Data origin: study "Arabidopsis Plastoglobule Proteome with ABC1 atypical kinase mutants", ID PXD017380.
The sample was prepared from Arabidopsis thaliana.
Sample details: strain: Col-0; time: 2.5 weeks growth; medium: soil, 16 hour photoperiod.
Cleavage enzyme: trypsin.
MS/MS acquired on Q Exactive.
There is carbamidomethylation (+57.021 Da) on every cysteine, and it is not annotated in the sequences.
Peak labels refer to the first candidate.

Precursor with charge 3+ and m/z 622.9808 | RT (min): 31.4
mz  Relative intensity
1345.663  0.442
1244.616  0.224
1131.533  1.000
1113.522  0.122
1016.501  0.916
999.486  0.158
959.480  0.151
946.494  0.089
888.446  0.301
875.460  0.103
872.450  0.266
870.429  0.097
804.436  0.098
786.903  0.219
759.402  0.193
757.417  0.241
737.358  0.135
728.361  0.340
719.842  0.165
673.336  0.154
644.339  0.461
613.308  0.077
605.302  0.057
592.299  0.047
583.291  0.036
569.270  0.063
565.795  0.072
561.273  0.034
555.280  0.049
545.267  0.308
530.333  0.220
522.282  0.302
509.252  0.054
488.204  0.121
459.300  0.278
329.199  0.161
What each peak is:
ion	m/z
y5	530.333
y7	759.402
y8	888.446
y9^2	509.252
y10^2	565.795
y11	1244.616
y12	1345.663
y12^2	673.336
y14^2	786.903
b6	737.358
y8-18	870.429
y9-18	999.486
y13-18^2	728.361
Top hit: FFVQTNLEENDAPSKK
P(correct): 99%
Modified residues: none; Theoretical neutral mass: 1865.9159 Da; Precursor mass error: +2.5 ppm; Share of listed intensity explained: 34%; Bonds covered: 8 of 15; Protein match: Probable pectin methylesterase CGR2 (CGR2, Q9M2Y6); Species: Arabidopsis thaliana
Looks chimeric with: IDGSDIVSEGPR (2+, m/z 622.81): b5 488.204, y5 545.267, y6 644.339, y8 872.450, y9 959.480, y10 1016.501, y11 1131.533